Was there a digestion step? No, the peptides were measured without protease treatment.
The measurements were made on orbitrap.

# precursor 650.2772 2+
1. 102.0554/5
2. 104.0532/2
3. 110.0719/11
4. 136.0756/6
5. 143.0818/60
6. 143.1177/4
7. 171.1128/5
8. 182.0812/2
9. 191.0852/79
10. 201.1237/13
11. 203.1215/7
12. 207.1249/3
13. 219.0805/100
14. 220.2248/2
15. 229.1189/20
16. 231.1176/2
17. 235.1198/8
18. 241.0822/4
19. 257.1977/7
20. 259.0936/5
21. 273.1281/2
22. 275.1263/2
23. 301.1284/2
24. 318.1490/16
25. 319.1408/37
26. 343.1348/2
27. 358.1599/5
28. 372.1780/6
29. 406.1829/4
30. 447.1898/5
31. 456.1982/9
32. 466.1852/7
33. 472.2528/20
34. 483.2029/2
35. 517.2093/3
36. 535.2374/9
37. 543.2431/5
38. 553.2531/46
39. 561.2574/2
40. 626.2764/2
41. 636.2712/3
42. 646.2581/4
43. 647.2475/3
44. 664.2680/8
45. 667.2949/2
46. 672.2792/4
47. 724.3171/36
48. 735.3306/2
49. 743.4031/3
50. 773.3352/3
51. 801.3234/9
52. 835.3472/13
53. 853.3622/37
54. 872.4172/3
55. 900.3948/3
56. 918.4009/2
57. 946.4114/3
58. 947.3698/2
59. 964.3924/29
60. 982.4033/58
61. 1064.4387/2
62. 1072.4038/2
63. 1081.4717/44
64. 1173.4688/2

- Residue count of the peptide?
  Length: 11 residues.

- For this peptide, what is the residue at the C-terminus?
  Y, tyrosine.

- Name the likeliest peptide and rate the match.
  SMVEEGNPHHY (99%)

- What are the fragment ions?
  m/z 219.0805: b2
m/z 191.0852: a2
m/z 982.4033: y8
m/z 553.2531: y4
m/z 1081.4717: y9
m/z 853.3622: y7
m/z 319.1408: y2
m/z 724.3171: y6
m/z 964.3924: b9-NH3
m/z 229.1189: int. VE
m/z 318.1490: b3
m/z 835.3472: y7-H2O
m/z 201.1237: int. VE-CO
m/z 110.0719: immonium H
m/z 456.1982: y3
m/z 235.1198: int. PH
m/z 203.1215: int. MV-CO
m/z 372.1780: int. PHH
m/z 136.0756: immonium Y
m/z 358.1599: int. VEE
m/z 447.1898: b4
m/z 259.0936: int. EE
m/z 102.0554: immonium E
m/z 406.1829: int. GNPH
m/z 241.0822: int. EE-H2O
m/z 207.1249: int. PH-CO
m/z 1064.4387: y9-NH3
m/z 275.1263: int. HH
m/z 667.2949: y5
m/z 104.0532: immonium M
m/z 231.1176: int. MV
m/z 182.0812: y1
m/z 301.1284: y2-H2O